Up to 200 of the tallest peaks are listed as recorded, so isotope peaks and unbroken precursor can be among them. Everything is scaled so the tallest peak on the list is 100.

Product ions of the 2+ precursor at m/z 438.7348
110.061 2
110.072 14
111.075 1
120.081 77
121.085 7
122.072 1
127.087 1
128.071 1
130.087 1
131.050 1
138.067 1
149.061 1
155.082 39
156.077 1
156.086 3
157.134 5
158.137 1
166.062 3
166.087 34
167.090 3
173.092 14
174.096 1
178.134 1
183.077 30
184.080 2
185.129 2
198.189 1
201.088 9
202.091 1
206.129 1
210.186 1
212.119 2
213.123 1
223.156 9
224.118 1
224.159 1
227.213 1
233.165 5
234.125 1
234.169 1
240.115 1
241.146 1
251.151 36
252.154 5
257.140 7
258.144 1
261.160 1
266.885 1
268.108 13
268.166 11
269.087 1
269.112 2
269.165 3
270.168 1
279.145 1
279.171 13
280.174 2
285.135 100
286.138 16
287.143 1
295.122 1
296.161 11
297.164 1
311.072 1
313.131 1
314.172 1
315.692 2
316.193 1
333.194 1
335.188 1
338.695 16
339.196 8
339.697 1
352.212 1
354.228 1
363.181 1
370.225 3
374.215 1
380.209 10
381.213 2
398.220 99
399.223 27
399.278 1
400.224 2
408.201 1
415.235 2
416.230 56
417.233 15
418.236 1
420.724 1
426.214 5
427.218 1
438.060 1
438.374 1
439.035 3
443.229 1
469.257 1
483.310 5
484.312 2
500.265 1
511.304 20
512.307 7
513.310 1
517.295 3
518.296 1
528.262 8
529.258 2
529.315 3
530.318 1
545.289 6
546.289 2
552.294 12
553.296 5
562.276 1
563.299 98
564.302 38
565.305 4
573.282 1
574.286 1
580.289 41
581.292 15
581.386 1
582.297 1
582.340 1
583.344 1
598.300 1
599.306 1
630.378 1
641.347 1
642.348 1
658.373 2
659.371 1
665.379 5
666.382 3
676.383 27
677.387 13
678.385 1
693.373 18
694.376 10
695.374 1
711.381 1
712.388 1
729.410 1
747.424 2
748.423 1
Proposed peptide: EALFHLF (0.99)
Molecular formula: C44H61N9O10
Calculated mass: 875.4541 Da
Error: +1.0 ppm
Matched intensity: 84%
Bond coverage: 6 of 6
Source protein: Protein zyg-11 homolog B (ZYG11B, Q9C0D3)
Residues: 343-349
Organism: Homo sapiens
Measured neutral mass: 875.455 Da
Assignments:
166.087,y1
279.171,y2
416.230,y3
563.299,y4
676.383,y5
338.695,y5 2+
747.424,y6
374.215,y6 2+
201.088,b2
314.172,b3
598.300,b5
711.381,b6
261.160,y2-H2O
398.220,y3-H2O
545.289,y4-H2O
183.077,b2-H2O
296.161,b3-H2O
443.229,b4-H2O
580.289,b5-H2O
693.373,b6-H2O
173.092,a2
157.134,internal AL-CO
185.129,internal AL
223.156,internal HL-CO
251.151,internal HL
257.140,internal FH-CO
285.135,internal FH
469.257,internal ALFH
511.304,internal LFHL
110.072,H immonium
120.081,F immonium
111.075,H immonium M+1
121.085,F immonium M+1
158.137,internal AL-CO M+1
167.090,y1 M+1
174.096,a2 M+1
184.080,b2-H2O M+1
202.091,b2 M+1
224.159,internal HL-CO M+1
252.154,internal HL M+1
258.144,internal FH-CO M+1
280.174,y2 M+1
286.138,internal FH M+1
287.143,internal FH M+2
297.164,b3-H2O M+1
339.196,y5 2+ M+1
339.697,y5 2+ M+2
399.223,y3-H2O M+1
400.224,y3-H2O M+2
417.233,y3 M+1
418.236,y3 M+2
512.307,internal LFHL M+1
513.310,internal LFHL M+2
546.289,y4-H2O M+1
564.302,y4 M+1
565.305,y4 M+2
581.292,b5-H2O M+1
582.297,b5-H2O M+2
599.306,b5 M+1
677.387,y5 M+1
678.385,y5 M+2
694.376,b6-H2O M+1
695.374,b6-H2O M+2
712.388,b6 M+1
748.423,y6 M+1

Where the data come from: Sample source (organism): Homo sapiens. The peptide ions were fragmented by HCD.